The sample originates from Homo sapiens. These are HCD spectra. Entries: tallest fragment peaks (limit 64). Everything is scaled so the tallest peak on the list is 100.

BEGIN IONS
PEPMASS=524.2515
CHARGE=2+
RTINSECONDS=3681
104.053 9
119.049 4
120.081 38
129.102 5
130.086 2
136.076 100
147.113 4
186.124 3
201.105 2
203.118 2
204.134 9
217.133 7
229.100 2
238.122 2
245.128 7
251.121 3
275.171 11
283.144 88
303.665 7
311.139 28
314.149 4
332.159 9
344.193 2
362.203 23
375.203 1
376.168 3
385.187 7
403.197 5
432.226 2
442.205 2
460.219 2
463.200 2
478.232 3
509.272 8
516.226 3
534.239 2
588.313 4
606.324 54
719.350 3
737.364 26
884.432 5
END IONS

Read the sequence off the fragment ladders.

Precursor m/z 524.2515 at 2+ works out to 1046.488 Da neutral mass.

y ions read from the C-terminal end; the starting point is water plus a proton (19.018):
y1 147.113: +128.095 = K
y2 204.134: +57.021 = G
y3 275.171: +71.037 = A
y4 362.203: +87.032 = S
y5 509.272: +147.069 = F
y6 606.324: +97.052 = P
y7 737.364: +131.040 = M
y8 884.432: +147.068 = F
From the final y ion to the whole peptide (MH+): 163.06 = Y

Peptide match YFMPFSAGK; calc. mass 1046.490 Da.

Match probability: 0.99
Identified fragments:
147.113	y1
204.134	y2
275.171	y3
362.203	y4
509.272	y5
606.324	y6
303.665	y6 2+
737.364	y7
884.432	y8
311.139	b2
129.102	y1-H2O
130.086	y1-NH3
186.124	y2-H2O
344.193	y4-H2O
588.313	y6-H2O
719.350	y7-H2O
283.144	a2
201.105	int MP-CO
217.133	int PF-CO
229.100	int MP
245.128	int PF
314.149	int PFS-H2O
332.159	int PFS
376.168	int FMP
403.197	int PFSA
460.219	int PFSAG
463.200	int MPFS
104.053	imm(M)
120.081	imm(F)
136.076	imm(Y)